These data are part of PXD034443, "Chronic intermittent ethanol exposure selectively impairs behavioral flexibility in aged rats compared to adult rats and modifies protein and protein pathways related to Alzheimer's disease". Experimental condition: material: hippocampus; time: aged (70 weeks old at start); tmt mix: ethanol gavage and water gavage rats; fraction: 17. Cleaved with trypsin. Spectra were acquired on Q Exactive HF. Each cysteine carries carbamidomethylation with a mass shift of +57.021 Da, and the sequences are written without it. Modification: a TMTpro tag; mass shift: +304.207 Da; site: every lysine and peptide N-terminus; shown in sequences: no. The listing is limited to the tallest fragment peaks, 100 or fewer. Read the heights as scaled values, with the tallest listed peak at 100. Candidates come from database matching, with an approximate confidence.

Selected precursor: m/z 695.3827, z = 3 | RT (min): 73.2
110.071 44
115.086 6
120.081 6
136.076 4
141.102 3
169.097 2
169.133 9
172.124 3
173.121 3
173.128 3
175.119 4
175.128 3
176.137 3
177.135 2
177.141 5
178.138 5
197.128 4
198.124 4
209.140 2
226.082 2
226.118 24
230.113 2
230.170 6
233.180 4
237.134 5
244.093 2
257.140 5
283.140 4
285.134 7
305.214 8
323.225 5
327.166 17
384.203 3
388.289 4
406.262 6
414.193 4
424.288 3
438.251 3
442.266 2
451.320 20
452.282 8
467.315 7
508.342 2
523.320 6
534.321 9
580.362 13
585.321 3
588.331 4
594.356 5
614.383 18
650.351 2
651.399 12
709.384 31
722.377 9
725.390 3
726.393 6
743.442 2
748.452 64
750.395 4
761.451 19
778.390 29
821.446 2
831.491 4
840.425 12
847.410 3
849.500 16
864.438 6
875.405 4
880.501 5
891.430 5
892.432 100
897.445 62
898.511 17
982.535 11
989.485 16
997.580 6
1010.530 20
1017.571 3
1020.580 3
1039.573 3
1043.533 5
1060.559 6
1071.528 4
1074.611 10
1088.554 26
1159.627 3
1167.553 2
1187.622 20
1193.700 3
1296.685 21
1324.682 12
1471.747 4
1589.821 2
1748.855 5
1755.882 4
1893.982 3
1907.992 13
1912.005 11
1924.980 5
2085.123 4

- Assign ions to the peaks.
  120.081 imm. F, 305.214 cleaved tag, 327.166 int. PQT, 424.288 a1, 451.320 y1, 452.282 b1, 523.320 b2, 580.362 y2, 594.356 b3, 651.399 y3, 709.384 b4, 748.452 y4, 831.491 y5-18, 840.425 b5, 849.500 y5, 897.445 b6, 982.535 a7, 1010.530 b7, 1074.611 y7

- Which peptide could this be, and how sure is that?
  FAADMGIPQTPAEK, 99%